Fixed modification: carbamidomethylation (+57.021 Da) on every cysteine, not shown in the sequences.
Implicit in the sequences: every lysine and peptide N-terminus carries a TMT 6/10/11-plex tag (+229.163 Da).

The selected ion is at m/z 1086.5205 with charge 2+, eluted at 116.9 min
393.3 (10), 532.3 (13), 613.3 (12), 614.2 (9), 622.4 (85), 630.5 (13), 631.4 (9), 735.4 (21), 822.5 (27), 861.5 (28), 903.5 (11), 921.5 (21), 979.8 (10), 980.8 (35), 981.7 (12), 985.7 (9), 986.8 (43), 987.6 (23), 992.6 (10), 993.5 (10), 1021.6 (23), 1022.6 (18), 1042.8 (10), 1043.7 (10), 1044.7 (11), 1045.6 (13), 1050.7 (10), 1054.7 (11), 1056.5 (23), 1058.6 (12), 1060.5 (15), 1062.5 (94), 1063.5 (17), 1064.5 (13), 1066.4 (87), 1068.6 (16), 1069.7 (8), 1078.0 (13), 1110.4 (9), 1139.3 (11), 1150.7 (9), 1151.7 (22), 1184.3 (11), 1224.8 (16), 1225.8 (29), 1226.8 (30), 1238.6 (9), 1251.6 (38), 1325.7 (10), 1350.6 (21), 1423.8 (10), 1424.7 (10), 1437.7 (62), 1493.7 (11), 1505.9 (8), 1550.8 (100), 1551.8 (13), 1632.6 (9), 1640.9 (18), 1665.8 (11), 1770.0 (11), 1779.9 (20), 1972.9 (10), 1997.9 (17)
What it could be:
1) YNDISVTESSWEEVER: 0.99
Modifications: only the fixed ones
Chemical formula: C91[13C]4H143N22[15N]O35
Monoisotopic mass: 2171.0221 Da
Error: +2.0 ppm
Intensity explained: 45%
Cleavages seen: 13 of 15
Taxon: Homo sapiens
Observed mass: 2171.026 Da
Order not shown by the fragments: W11-E12, V14-E15
Ions assigned:
393.3 10 b1
532.3 13 y4
613.3 12 n/a
614.2 9 n/a
622.4 85 b3
630.5 13 n/a
631.4 9 n/a
735.4 21 b4
822.5 27 b5
861.5 28 n/a
903.5 11 b6-18
921.5 21 b6
979.8 10 n/a
980.8 35 n/a
981.7 12 n/a
985.7 9 n/a
986.8 43 n/a
987.6 23 n/a
992.6 10 n/a
993.5 10 n/a
1021.6 23 y8
1022.6 18 b7
1042.8 10 n/a
1043.7 10 n/a
1044.7 11 n/a
1045.6 13 n/a
1050.7 10 n/a
1054.7 11 n/a
1056.5 23 n/a
1058.6 12 n/a
1060.5 15 n/a
1062.5 94 n/a
1063.5 17 n/a
1064.5 13 n/a
1066.4 87 n/a
1068.6 16 n/a
1069.7 8 n/a
1078.0 13 n/a
1110.4 9 n/a
1139.3 11 n/a
1150.7 9 y9
1151.7 22 b8
1184.3 11 n/a
1224.8 16 n/a
1225.8 29 n/a
1226.8 30 n/a
1238.6 9 b9
1251.6 38 y10
1325.7 10 b10
1350.6 21 y11
1423.8 10 n/a
1424.7 10 n/a
1437.7 62 y12
1493.7 11 b11-18
1505.9 8 n/a
1550.8 100 y13
1551.8 13 y13 iso1
1632.6 9 n/a
1640.9 18 b12
1665.8 11 y14
1770.0 11 b13
1779.9 20 y15
1972.9 10 n/a
1997.9 17 b15

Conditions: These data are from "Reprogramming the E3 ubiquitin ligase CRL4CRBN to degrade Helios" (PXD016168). Derived from Homo sapiens. Urea lysis, reduction/alkylation, methanol/chloroform precipitation, LysC/trypsin digestion, TMT 11-plex labelling, high-pH reversed-phase fractionation into 24 pooled fractions; nanoLC 190 min gradient on Orbitrap Fusion Lumos. Conditions of this sample: run type: fraction series; strain: Jurkat; material: cells; health: T-cell acute lymphoblastic leukemia cell line; time: 4 hours; tmt channels: vehicle (DMSO) x3, ALV1 1 µM, ALV2 1 µM; fraction: 16. Protein digestion was performed with trypsin. Data were collected with CID fragmentation on Orbitrap Fusion Lumos. Fragment masses are of low resolution, good to about 0.5 m/z.